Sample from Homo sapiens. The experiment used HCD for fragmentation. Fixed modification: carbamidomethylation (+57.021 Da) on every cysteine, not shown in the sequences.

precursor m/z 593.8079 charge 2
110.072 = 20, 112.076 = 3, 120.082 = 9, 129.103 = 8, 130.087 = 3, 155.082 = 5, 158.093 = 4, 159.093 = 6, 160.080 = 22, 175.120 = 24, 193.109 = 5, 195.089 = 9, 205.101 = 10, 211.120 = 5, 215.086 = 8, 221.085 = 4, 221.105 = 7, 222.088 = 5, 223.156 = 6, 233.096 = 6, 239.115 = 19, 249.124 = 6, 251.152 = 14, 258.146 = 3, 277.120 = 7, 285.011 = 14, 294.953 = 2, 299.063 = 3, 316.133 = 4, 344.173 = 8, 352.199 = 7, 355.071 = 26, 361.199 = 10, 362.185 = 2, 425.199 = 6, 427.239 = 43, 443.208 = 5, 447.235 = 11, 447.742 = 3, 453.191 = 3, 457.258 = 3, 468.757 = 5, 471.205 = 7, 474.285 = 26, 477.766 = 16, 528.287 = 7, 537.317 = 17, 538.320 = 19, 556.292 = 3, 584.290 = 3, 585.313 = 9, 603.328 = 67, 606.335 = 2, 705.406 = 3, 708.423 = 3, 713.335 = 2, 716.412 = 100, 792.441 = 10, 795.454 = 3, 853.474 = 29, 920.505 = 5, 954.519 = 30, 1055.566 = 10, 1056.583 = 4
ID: MTTHLELWR 99%
Calculated monoisotopic mass: 1185.5965 Da | Precursor neutral mass: 1185.601 Da | Residues the ladder does not order: none
Explained peaks:
  716.412 y5
  603.328 y4
  427.239 y6^2
  954.519 y7
  853.474 y6
  474.285 y3
  175.120 y1
  110.072 immonium H
  239.115 TH internal
  477.766 y7^2
  251.152 HL internal
  1055.566 y8
  361.199 y2
  205.101 a2
  585.313 y4-H2O
  215.086 b2-H2O
  344.173 y2-NH3
  221.105 TH-H2O internal
  528.287 y8^2
  471.205 b4
  352.199 THL internal
  159.093 immonium W
  233.096 b2
  223.156 HL-CO internal
  443.208 a4
  211.120 TH-CO internal
  468.757 y7-H2O^2
  158.093 y1-NH3
  316.133 b3-H2O
  584.290 b5
  453.191 b4-H2O
  457.258 y3-NH3
  556.292 a5
  713.335 b6